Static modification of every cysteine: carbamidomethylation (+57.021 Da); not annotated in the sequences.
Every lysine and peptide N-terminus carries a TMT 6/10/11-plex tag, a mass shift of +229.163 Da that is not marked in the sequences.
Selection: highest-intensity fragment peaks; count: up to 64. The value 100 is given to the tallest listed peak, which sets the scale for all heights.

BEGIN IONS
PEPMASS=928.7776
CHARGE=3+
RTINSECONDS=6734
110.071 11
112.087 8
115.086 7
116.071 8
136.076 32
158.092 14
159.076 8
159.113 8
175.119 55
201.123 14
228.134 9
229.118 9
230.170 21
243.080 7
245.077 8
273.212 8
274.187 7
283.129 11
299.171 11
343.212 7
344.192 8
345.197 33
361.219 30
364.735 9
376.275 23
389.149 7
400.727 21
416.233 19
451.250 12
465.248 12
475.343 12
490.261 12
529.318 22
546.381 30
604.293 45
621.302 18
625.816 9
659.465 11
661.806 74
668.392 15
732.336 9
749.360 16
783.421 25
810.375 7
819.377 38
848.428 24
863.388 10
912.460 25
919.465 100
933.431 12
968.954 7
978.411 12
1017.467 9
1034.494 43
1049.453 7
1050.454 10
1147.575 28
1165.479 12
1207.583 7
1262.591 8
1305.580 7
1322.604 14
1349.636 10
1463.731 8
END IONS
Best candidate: DALRDEYDDLSDLN(deam)AVQMESVR
Match probability: 99%
Modifications: deamidation on N14 | Matched intensity: 79% | Residues the ladder does not order: Y7-D8, S11-D12
Peak identities: 919.465 y8; 661.806 b9^2+; 175.119 y1; 604.293 b8^2+; 1034.494 y9; 819.377 b12^2+; 345.197 b1; 136.076 Y immonium; 361.219 y3; 1147.575 y10; 912.460 b6-NH3; 783.421 b5-NH3; 848.428 y7; 529.318 b3; 230.170 whole tag; 400.727 b5^2+; 416.233 b2; 621.302 y5; 749.360 y6; 668.392 b4-NH3; 158.092 y1-NH3; 201.123 int(LS); 1322.604 b9; 465.248 b6^2+; 933.431 b14^2+; 490.261 y4; 299.171 int(AVQ); 1050.454 y18^2+; 1349.636 y12; 1017.467 y9-NH3; 228.134 int(VQ); 229.118 int(DL); 732.336 y6-NH3; 245.077 int(DE); 112.087 R-NH3 immonium; 344.192 y3-NH3; 1207.583 b8; 810.375 b12-H2O^2+; 343.212 b4^2+; 1305.580 b9-NH3; 274.187 y2; 389.149 int(QME); 968.954 b15^2+

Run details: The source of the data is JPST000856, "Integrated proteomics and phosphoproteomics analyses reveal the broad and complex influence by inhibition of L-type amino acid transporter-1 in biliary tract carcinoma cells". This one is from Homo sapiens. Recorded for this sample: strain: KKU-100; material: biliary tract cancer cells; extract: whole proteome. Proteolysis: trypsin. The data come from Q Exactive.